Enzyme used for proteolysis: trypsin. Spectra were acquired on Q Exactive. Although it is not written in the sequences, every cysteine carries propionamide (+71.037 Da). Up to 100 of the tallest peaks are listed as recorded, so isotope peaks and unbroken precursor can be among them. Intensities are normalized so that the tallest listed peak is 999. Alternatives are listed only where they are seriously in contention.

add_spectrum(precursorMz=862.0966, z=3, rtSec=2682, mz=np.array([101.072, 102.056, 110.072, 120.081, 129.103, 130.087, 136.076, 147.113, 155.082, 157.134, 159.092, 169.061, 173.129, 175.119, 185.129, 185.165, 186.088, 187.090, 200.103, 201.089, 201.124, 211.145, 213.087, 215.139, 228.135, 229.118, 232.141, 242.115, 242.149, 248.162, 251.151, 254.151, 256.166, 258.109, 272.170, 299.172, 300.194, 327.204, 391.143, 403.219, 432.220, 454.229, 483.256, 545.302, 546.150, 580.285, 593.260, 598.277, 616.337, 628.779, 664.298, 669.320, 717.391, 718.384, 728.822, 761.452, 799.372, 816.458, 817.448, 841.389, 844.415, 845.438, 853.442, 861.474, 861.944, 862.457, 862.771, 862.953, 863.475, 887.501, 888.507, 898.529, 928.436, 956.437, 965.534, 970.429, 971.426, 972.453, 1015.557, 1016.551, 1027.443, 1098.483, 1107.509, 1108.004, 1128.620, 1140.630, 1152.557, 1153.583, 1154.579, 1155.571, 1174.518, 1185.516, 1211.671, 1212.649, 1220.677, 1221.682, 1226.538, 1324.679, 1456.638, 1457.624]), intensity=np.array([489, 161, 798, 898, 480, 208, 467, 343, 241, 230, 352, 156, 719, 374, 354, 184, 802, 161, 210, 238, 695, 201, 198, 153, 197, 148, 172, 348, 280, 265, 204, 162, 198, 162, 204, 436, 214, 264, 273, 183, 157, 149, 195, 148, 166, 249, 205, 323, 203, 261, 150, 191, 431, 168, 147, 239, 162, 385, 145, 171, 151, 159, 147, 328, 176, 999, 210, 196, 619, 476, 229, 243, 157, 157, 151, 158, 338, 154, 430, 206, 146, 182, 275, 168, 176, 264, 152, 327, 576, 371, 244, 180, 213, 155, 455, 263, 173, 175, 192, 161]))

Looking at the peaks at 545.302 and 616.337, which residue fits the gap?
Gap of 71.035 observed, consistent with residue mass 71.037 for alanine (A).

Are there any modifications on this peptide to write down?
The answer is no.

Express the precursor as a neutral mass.
2583.268 Da, obtained as 3 × (m/z − 1.00728).

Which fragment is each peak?
101.072 [imm. Q]; 102.056 [a1]; 175.119 [y1]; 232.141 [y2]; 432.220 [y4]; 545.302 [y5]; 593.260 [b9^2]; 616.337 [y6]; 628.779 [b10^2]; 664.298 [b11^2]; 717.391 [y7]; 728.822 [b12^2]; 799.372 [b6]; 816.458 [y8]; 887.501 [y9]; 888.507 [y9 13C]; 1015.557 [y10]; 1185.516 [b9]; 1456.638 [b12]

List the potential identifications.
ERQEQQEQEAAEIQAVTAIAEGR - 0.99

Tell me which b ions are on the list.
b6, b9, b10, b11 and b12.

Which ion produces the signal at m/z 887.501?
That peak, m/z 887.501, is y9: the last 9 residues (AVTAIAEGR), charge 1+.

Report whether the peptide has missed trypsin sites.
The count is 1, after R2.